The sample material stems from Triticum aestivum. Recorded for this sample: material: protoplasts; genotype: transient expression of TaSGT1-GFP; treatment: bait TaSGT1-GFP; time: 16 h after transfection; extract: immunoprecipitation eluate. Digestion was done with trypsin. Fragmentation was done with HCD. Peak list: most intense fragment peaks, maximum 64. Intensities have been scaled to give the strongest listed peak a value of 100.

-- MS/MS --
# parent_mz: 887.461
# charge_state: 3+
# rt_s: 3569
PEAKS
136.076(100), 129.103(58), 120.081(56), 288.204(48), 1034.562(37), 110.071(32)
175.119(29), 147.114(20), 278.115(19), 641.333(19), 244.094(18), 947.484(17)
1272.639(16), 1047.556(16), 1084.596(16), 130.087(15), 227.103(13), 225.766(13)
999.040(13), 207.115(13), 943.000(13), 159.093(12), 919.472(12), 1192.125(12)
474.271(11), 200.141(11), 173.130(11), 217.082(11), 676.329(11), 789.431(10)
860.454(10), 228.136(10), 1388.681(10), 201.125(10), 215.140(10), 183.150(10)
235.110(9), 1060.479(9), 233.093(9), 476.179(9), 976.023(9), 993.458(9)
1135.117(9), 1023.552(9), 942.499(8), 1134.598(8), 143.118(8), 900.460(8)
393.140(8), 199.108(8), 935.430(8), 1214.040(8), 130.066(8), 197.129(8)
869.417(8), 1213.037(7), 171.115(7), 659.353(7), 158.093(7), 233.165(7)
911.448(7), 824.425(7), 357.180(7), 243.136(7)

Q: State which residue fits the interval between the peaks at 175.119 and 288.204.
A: The separation is 113.085, consistent with leucine or isoleucine (L/I) at residue mass 113.084.

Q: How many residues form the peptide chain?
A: Number of residues: 24.

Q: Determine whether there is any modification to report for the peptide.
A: No reportable modification.

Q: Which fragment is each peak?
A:
  136.08 immonium Y
  158.09 y1-NH3
  175.12 y1
  278.12 b2
  288.20 y2
  393.14 b3
  474.27 y4
  476.18 b4-H2O
  676.33 y6
  860.45 y8
  942.50 y17++
  943.00 y17++ iso1
  947.48 y9
  999.04 y18++
  1034.56 y19++
  1192.13 y22++
  1272.64 y12

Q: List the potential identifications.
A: {"YNDTVALVNRLEPEVSALSDADLR": "90%"}